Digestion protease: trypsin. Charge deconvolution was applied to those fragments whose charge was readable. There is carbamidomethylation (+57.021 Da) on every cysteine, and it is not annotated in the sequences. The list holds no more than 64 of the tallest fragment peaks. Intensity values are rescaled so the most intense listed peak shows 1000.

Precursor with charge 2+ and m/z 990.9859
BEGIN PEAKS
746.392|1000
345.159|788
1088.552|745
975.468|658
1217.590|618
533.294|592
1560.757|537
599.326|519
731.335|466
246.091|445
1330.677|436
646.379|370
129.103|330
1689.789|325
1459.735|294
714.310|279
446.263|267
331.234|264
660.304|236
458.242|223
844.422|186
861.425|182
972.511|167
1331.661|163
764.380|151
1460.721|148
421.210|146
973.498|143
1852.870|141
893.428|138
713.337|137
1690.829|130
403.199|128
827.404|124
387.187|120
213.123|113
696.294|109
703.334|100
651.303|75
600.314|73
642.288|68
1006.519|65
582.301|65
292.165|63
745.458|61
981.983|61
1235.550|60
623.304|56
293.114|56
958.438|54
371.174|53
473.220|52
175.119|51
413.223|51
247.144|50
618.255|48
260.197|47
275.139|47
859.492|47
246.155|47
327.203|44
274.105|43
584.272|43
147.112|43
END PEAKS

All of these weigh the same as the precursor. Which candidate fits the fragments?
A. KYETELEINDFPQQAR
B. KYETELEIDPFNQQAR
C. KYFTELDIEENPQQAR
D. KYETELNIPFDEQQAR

Choose A, KYETELEINDFPQQAR. b and y ions that find a matching peak: 19 for A, 16 for B, 6 for C and 14 for D.

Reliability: 0.99
Peak assignments:
y1	175.119
y2	246.155
b2-NH3	275.139
b2	292.165
int. YE	293.114
b3-H2O	403.199
b3	421.210
y5-NH3	582.301
y5	599.326
a5	623.304
b5	651.303
b12-H2O++	731.335
y6	746.392
b6	764.380
y7	861.425
b7	893.428
y8-NH3	958.438
y8	975.468
precursor-H2O++	981.983
b8	1006.519
y9	1088.552
y10	1217.590
y11	1330.677
y12	1459.735
y13	1560.757
y14	1689.789
y15	1852.870